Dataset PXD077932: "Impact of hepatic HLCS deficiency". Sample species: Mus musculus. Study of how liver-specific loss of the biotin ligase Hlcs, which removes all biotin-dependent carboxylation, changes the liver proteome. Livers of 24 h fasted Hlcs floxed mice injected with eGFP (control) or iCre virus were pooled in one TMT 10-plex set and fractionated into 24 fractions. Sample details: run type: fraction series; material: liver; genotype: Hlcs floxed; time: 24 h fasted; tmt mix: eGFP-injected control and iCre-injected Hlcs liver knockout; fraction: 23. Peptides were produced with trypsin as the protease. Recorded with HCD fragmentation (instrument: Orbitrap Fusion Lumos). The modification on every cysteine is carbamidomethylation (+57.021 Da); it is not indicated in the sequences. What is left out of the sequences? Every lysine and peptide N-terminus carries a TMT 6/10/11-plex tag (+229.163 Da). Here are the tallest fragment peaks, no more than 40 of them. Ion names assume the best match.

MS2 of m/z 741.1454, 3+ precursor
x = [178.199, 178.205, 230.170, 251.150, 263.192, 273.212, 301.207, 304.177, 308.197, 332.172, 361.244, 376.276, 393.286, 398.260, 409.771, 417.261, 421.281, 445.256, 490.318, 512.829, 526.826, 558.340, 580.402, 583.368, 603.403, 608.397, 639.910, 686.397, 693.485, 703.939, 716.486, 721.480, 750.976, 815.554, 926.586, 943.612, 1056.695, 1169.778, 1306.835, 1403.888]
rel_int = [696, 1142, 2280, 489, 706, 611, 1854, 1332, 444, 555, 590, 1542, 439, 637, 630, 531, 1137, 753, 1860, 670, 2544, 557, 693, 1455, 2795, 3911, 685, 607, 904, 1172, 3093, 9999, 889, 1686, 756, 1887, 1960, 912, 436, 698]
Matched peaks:
m/z 230.17: whole tag
m/z 251.15: HL internal
m/z 273.21: a1
m/z 301.21: b1
m/z 308.20: PPI internal
m/z 332.17: PPH internal
m/z 376.28: y1
m/z 398.26: b2
m/z 421.28: PPIL internal
m/z 445.26: LPPH internal
m/z 490.32: y2
m/z 526.83: b8++
m/z 558.34: PPHLL internal
m/z 580.40: a4
m/z 583.37: b9++
m/z 603.40: y3
m/z 608.40: b4
m/z 639.91: b10++
m/z 686.40: PPHLLQ internal
m/z 693.49: a5
m/z 703.94: b11++
m/z 716.49: y4
m/z 721.48: b5
m/z 750.98: y11++
m/z 815.55: y5
m/z 926.59: y6-NH3
m/z 943.61: y6
m/z 1056.70: y7
m/z 1169.78: y8
m/z 1306.84: y9
m/z 1403.89: y10
Assignment: APPILPPHLLQVILNK
Confidence in the match: secure, 99%
Competing matches: none found
Molecular formula: C101[13C]8H183N23[15N]2O23 | Precursor mass error: +0.7 ppm | Bond coverage: 14 of 15 | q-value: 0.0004 | From protein: 5'-AMP-activated protein kinase subunit beta-1 (Prkab1, Q9R078) | Position in protein: 202-217 | Species: Mus musculus | Precursor neutral mass: 2220.414 Da | Order not fixed by the main ion series: P3-I4